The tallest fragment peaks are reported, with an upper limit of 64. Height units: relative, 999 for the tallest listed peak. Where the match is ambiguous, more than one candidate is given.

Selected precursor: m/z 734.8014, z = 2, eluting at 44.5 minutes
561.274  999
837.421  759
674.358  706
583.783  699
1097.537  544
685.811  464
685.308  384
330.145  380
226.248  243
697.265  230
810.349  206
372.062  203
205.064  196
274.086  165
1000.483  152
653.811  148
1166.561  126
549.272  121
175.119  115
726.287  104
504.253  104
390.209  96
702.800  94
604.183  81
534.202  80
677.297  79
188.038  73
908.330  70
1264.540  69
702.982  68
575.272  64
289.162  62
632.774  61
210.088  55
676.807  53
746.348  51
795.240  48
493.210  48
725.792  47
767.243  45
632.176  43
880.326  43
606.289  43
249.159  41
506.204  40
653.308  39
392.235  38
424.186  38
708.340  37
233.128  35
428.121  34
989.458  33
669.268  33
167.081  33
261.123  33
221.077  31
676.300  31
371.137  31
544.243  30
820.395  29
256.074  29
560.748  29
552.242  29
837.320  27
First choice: GM(ox)S(ph)PYYIGNTNR
Estimated probability: 99%
Modified residues: oxidation on M2 and phosphorylation on S3 | Precursor error: +2.0 ppm | Matched intensity: 77% | Precursor neutral mass: 1467.588 Da | Stretches of unproven order: G1-M2
Peak assignments:
175.119	y1
289.162	y2
390.209	y3
504.253	y4
561.274	y5
674.358	y6
837.421	y7
1000.483	y8
1097.537	y9
549.272	y9 2+
1264.540	y10
632.774	y10 2+
205.064	b2
372.062	b3
632.176	b5
795.240	b6
908.330	b7
544.243	y5-NH3
820.395	y7-NH3
1166.561	y10-H3PO4
583.783	y10-H3PO4 2+
274.086	b3-H3PO4
371.137	b4-H3PO4
534.202	b5-H3PO4
697.265	b6-H3PO4
810.349	b7-H3PO4
604.183	a5
767.243	a6
880.326	a7
685.811	precursor-H3PO4 2+
702.800	precursor-CH4SO 2+
725.792	precursor-H2O 2+
726.287	precursor-NH3 2+
233.128	internal PY-CO
261.123	internal PY
424.186	internal PYY
428.121	internal S(ph)PY
708.340	internal PYYIGN

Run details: The analysed material came from Arabidopsis thaliana. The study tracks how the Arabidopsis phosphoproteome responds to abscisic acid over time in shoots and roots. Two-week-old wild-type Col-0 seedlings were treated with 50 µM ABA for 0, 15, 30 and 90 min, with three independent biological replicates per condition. Sample conditions: strain: Col-0; genotype: wild type; material: root; treatment: abscisic acid (ABA); dose: 50 µM; time: 0 min; extract: phosphopeptide enrichment (HAMMOC). Peptides were generated by digestion with trypsin. The peptide ions were fragmented by HCD; the mass spectrometer was Q Exactive.